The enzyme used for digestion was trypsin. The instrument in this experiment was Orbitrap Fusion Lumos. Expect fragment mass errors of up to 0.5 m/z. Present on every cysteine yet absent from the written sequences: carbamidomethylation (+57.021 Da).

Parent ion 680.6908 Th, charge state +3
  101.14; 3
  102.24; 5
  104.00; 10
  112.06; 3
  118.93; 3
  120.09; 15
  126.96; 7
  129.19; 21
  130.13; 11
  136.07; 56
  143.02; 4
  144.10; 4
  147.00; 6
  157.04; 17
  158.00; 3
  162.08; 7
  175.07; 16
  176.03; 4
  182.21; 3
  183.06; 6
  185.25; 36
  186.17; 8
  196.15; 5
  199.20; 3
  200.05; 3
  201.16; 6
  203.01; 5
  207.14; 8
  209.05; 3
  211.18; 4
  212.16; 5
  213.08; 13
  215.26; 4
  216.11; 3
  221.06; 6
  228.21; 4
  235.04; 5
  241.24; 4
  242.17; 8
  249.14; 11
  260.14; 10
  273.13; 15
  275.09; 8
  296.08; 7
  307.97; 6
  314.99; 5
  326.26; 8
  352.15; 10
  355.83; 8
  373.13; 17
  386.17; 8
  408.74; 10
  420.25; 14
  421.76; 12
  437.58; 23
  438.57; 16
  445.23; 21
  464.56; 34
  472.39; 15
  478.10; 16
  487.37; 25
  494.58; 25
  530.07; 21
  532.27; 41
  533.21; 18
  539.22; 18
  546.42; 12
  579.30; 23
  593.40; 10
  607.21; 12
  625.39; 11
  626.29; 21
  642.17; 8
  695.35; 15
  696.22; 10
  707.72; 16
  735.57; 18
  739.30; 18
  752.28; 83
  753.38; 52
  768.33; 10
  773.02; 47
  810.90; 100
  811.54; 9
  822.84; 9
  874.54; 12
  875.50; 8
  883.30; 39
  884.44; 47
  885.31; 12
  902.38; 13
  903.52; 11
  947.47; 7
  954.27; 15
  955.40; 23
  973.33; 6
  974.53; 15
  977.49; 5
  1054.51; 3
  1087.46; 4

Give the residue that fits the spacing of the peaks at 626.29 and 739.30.
Between the peaks lies a gap of 113.01, matching leucine or isoleucine (L/I), for which the residue mass is 113.08.

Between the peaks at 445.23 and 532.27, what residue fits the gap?
Taking the difference yields 87.04, in agreement with serine (S), residue mass 87.03.

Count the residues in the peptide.
Peptide length = 18 residues.

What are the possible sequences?
EKRPDLYALAMGYSGQLK
Certainty: confident
Alternatives: none in contention

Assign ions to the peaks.
m/z 147.00: y1+
m/z 260.14: y2+
m/z 445.23: y4+
m/z 532.27: y5+
m/z 695.35: y6+
m/z 752.28: y7+
m/z 883.30: y8+
m/z 954.27: y9+
m/z 707.72: y13++
m/z 626.29: b5+
m/z 739.30: b6+
m/z 902.38: b7+
m/z 973.33: b8+
m/z 487.37: b8++
m/z 579.30: b10++
m/z 242.17: y2-H2O+
m/z 884.44: b7-H2O+
m/z 955.40: b8-H2O+
m/z 386.17: a3+
m/z 104.00: imm(M)
m/z 136.07: imm(Y)
m/z 533.21: y5+ isotope
m/z 753.38: y7+ isotope
m/z 885.31: b7-H2O+ isotope

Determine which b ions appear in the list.
b5, b6, b7, b8 and b10.

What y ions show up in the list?
y1, y2, y4, y5, y6, y7, y8, y9 and y13.